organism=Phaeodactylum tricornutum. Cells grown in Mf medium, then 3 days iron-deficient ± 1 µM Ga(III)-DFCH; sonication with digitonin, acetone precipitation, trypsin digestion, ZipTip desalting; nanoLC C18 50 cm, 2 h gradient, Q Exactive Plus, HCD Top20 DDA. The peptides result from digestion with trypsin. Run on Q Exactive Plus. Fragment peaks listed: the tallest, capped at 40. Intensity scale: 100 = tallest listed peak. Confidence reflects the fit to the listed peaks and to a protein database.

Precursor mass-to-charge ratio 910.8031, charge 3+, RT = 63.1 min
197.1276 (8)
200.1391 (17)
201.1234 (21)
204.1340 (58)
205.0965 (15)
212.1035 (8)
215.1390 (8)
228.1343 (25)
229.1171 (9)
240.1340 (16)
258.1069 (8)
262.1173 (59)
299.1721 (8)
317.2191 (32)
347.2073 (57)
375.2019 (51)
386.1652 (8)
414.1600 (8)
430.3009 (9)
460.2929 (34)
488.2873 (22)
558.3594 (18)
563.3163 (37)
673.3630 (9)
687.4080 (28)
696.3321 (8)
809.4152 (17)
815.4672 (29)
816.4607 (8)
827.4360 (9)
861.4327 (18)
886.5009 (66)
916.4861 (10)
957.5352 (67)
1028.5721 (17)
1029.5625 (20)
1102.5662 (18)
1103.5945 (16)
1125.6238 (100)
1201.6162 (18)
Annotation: y2 (204.1340), b2 (205.0965), NP internal (212.1035), GGL internal (228.1343), PAA internal (240.1340), QE internal (258.1069), b3 (262.1173), IGQ internal (299.1721), y3 (317.2191), a4 (347.2073), b4 (375.2019), QEQ internal (386.1652), y4 (430.3009), a5 (460.2929), b5 (488.2873), y5 (558.3594), y11 2+ (563.3163), b7 (673.3630), y6 (687.4080), y7 (815.4672), b9-H2O (827.4360), y8 (886.5009), b10 (916.4861), y9 (957.5352), y10 (1028.5721), b11 (1029.5625), y11 (1125.6238)
Best match: FGGLIGQATALM[Oxidation]SGGNNPAAAQEQLLGK
Posterior probability: 0.99
Also possible: n/a
Modified residues: oxidation on M12
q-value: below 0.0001
Protein match: ArsA/GET3 Anion-transporting ATPase-like domain-containing protein (PTTT1_LOCUS19821, A0A8J9X475)
Protein positions: 126-153